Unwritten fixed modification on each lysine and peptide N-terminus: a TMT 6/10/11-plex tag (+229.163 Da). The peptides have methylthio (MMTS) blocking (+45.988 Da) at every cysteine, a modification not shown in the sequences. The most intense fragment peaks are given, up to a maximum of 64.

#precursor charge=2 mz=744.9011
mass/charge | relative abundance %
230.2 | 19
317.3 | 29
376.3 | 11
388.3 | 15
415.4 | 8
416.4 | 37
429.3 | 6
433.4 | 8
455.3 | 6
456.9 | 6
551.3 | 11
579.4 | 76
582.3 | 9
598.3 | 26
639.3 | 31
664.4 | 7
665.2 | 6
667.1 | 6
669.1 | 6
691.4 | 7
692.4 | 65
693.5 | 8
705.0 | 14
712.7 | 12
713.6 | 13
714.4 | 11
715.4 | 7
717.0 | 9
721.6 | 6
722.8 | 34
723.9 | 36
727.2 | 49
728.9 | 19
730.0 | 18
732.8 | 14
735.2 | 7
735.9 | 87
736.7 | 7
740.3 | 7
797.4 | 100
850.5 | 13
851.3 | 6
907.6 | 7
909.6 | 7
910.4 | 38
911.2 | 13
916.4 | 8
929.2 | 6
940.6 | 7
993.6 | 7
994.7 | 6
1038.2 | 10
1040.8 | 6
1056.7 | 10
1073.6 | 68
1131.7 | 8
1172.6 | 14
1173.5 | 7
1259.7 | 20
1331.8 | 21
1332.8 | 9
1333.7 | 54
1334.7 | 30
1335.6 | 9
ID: SVYLGTGCGK
Probability correct: 0.99
Mods: only the fixed ones
Monoisotopic mass: 1487.7882 Da
Precursor mass error: -0.4 ppm
Share of listed intensity explained: 54%
Bonds covered: 9 of 9
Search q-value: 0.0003
Protein match: CDKN2A-interacting protein (CDKN2AIP, Q9NXV6)
Species: Homo sapiens
Precursor neutral mass: 1487.788 Da
Peaks accounted for: 797.4 = y6, 735.9 = precursor-H2O^2, 579.4 = b3, 1073.6 = y8, 692.4 = b4, 910.4 = y7, 416.4 = b2, 639.3 = y4, 317.3 = b1, 388.3 = a2, 1172.6 = y9, 850.5 = b6, 551.3 = a3, 376.3 = y1, 1056.7 = b8, 582.3 = y3, 693.5 = b4 13C, 433.4 = y2, 415.4 = y2-H2O, 907.6 = b7, 1173.5 = y9 13C, 664.4 = a4, 740.3 = y5

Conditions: organism=Homo sapiens. The study builds a cell-free 3D model of myxoid liposarcoma by decellularising patient-derived xenograft tumours grown in nude mice. Mass spectrometry characterised the protein composition of the scaffolds (four replicates), which were then repopulated with sarcoma cells with or without FUS::DDIT3 expression and studied by RNA sequencing. The enzyme used for digestion was trypsin. The fragmentation method was CID, and the measurements were made on Orbitrap Fusion. Fragment tolerance: 0.5 m/z.